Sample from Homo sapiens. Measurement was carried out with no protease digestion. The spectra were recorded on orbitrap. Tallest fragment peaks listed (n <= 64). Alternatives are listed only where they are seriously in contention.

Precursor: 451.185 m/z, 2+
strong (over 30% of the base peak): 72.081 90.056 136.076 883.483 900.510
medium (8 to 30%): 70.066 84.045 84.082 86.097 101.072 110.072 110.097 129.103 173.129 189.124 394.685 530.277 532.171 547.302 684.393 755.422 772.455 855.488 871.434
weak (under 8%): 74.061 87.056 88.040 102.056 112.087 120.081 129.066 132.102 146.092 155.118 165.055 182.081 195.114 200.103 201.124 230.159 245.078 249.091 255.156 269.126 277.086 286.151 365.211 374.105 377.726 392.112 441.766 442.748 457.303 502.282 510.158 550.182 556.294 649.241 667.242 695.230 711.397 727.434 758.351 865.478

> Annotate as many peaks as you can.
72.081 → imm V
74.061 → imm T
84.045 → imm E-H2O
88.040 → a1
90.056 → y1
102.056 → imm E
136.076 → imm Y
189.124 → y2
245.078 → b2
374.105 → b3-H2O
392.112 → b3
532.171 → b5-H2O
550.182 → b5
695.230 → b6-H2O

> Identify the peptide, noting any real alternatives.
DEM[Oxidation]TGYVA
Posterior probability: 99%

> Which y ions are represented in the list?
y1 and y2.

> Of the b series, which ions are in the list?
b2, b3 and b5.

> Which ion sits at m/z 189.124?
The peak at m/z 189.124 is y2: the last 2 residues (VA), charge 1+.

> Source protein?
Mitogen-activated protein kinase 14 (MAPK14, Q16539), residues 177 to 184.